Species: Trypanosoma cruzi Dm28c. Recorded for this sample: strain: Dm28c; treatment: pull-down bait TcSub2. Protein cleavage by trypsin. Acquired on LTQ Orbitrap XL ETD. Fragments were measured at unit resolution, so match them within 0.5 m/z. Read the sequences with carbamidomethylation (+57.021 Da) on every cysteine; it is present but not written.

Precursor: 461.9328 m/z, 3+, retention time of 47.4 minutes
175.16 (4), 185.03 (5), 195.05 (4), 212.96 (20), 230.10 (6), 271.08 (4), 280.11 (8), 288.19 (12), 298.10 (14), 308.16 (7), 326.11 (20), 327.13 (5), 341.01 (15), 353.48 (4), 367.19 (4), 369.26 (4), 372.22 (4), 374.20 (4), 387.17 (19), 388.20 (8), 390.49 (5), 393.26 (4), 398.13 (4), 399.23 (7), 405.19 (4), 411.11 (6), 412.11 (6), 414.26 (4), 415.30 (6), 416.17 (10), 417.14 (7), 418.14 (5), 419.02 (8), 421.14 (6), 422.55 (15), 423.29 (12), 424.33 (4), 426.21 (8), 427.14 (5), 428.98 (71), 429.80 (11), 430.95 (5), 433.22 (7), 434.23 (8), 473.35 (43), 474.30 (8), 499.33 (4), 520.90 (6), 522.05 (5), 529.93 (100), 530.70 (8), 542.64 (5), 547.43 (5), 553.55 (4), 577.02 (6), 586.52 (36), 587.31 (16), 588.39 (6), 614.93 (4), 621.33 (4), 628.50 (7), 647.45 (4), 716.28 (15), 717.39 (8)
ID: [Delta:H(2)C(2)]-EGLITKEEAVLR
Reliability: 0.80
Other possibilities: none
Precursor neutral mass: 1382.777 Da
Annotated peaks:
529.93  y9++
473.35  y8++
586.52  y10++
326.11  b3
212.96  b2
387.17  y3
587.31  y5
422.55  y7++
716.28  y6
298.10  a3
288.19  y2
717.39  y6 M+1
421.14  b4-H2O
588.39  y5 M+1
185.03  a2
195.05  b2-H2O